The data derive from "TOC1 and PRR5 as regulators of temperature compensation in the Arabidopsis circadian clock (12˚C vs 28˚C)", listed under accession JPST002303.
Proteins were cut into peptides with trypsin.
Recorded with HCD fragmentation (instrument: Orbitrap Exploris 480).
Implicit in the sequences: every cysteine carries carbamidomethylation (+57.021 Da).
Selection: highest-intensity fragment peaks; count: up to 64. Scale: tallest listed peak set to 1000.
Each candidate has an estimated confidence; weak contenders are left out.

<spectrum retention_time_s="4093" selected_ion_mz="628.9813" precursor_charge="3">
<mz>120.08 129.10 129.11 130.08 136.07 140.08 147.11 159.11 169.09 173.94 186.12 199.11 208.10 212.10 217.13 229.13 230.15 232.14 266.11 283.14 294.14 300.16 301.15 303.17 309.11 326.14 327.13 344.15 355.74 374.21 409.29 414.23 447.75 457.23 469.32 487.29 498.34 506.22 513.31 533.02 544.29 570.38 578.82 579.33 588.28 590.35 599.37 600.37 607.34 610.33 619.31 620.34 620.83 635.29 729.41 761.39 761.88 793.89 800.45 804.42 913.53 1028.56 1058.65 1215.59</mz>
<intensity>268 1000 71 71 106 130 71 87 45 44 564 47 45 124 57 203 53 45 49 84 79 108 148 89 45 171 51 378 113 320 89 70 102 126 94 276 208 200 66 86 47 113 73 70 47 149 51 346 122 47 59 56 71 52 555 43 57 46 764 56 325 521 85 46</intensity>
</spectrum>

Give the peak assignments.
147.11 → y1 +K
294.14 → y2 +M[+15.9949]
506.22 → y4 +PD
619.31 → y5 +L
804.42 → y7 +GK
186.12 → b2 +GK
300.16 → b3 +N
129.10 → y1-H2O
130.08 → y1-NH3
230.15 → y2-CH4SO
301.15 → y5-H2O^2
169.09 → b2-NH3
283.14 → b3-NH3
120.08 → immonium F

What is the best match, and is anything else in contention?
GKNPFQFDFGKLPDM[+15.9949]K
Certainty: 99%
Close rivals: none

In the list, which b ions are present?
b2 and b3.

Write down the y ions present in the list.
y1, y2, y4, y5 and y7.